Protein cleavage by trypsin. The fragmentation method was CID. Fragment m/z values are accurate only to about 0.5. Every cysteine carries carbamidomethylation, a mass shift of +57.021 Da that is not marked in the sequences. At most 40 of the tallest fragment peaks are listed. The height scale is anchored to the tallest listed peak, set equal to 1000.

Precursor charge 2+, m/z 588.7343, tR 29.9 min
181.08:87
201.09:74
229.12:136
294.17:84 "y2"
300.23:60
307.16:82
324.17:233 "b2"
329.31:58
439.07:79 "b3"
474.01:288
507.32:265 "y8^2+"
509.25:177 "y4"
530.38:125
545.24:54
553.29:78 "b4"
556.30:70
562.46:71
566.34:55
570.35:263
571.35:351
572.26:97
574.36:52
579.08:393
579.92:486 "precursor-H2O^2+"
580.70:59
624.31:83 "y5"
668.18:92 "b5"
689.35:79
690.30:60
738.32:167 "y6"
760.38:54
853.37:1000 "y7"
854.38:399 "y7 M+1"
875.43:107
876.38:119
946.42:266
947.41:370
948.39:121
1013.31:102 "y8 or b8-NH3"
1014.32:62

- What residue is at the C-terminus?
  K, that is, lysine.

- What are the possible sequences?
  YCDNDSQFK
Conf.: confident

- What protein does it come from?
  DZIP3-like HEPN domain-containing protein (A0A8W8JZL9), residues 368 to 376 (shared; other genes: 1).